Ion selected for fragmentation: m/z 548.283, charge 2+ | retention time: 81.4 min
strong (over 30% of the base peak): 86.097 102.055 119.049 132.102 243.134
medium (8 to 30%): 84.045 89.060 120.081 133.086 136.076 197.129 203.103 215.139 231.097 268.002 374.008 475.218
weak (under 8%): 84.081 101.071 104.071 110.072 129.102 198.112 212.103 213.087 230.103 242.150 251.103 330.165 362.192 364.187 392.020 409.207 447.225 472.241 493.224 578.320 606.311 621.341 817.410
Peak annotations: imm. L/I = 86.097, b2 = 243.134, y1 = 132.102, imm. E = 102.055, internal-TE = 231.097, a2 = 215.139, imm. E-H2O = 84.045, internal-TE-CO = 203.103, imm. Y = 136.076, b4-H2O = 475.218, imm. Q = 101.071, y4-H2O = 472.241, b4 = 493.224, b7-H2O = 817.410, y3 = 362.192, internal-LQ = 242.150, internal-TE-H2O = 213.087, b3 = 330.165, b5 = 606.311, internal-SY = 251.103, internal-SYL = 364.187, a5 = 578.320
Ranked matches: {"LESYLQTEL": "almost certain"}
Modified residues: none; Calculated monoisotopic mass: 1094.5496 Da; Bond coverage: 6 of 8; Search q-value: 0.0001; Neutral mass: 1094.551 Da

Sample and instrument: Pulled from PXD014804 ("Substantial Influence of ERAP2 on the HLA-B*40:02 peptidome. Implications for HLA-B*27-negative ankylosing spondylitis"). Organism of origin: Homo sapiens. Sample conditions: strain: HMy2.C1R transfected with HLA-B*40:02; material: B lymphoblastoid cells; extract: HLA class I-bound peptides (W6/32 immunoaffinity, acid elution). The peptides under study were measured in the absence of a protease digestion step. The mass spectrometer used was Q Exactive, with HCD as the fragmentation method.